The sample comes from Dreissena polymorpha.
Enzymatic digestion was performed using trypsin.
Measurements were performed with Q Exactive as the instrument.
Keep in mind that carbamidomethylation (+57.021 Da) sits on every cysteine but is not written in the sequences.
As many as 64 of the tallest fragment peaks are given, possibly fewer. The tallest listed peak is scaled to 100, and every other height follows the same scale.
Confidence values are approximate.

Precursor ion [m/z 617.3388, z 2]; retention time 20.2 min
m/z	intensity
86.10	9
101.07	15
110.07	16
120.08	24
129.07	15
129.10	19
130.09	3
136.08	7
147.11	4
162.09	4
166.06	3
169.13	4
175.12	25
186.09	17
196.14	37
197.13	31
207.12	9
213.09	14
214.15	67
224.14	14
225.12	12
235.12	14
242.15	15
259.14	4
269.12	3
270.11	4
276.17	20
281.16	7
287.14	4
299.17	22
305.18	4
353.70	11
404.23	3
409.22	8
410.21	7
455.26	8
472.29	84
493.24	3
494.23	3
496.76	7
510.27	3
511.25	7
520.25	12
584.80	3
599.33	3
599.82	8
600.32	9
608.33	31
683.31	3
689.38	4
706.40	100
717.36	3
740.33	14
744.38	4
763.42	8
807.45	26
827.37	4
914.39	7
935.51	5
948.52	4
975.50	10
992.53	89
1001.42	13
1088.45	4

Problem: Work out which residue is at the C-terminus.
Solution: R, that is, arginine.

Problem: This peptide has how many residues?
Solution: The peptide is 11 residues long.

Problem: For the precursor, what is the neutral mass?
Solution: 1232.663 Da, calculated as (m/z − 1.00728) × 2.

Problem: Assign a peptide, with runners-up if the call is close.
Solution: QIGQTPHPVTR
Reliability: 0.99
Other possibilities: -

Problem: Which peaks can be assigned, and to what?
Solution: [(86.10, "imm(L/I)"), (101.07, "a(1)"), (110.07, "imm(H)"), (169.13, "internal PV-CO"), (175.12, "y(1)"), (186.09, "internal GQ"), (197.13, "internal PV"), (207.12, "internal PH-CO"), (214.15, "a(2)"), (224.14, "b(2)-H2O"), (225.12, "b(2)-NH3"), (235.12, "internal PH"), (242.15, "b(2)"), (259.14, "y(2)-NH3"), (269.12, "internal GQT-H2O"), (276.17, "y(2)"), (281.16, "b(3)-H2O"), (287.14, "internal GQT"), (299.17, "b(3)"), (305.18, "y(5)^2"), (353.70, "y(6)^2"), (404.23, "y(7)^2"), (409.22, "b(4)-H2O"), (410.21, "b(4)-NH3"), (455.26, "y(4)-NH3"), (472.29, "y(4)"), (510.27, "b(5)-H2O"), (511.25, "b(5)-NH3"), (608.33, "prec-H2O^2"), (689.38, "y(6)-NH3"), (706.40, "y(6)"), (744.38, "b(7)-H2O"), (807.45, "y(7)"), (935.51, "y(8)"), (975.50, "y(9)-NH3"), (992.53, "y(9)")]
Another precursor seems to contribute: FSSSSGYGGGSSR, charge 2, m/z 618.27; its peaks: y(6) 520.25, y(7) 683.31, y(8) 740.33, y(9) 827.37, y(11) 1001.42, y(12) 1088.45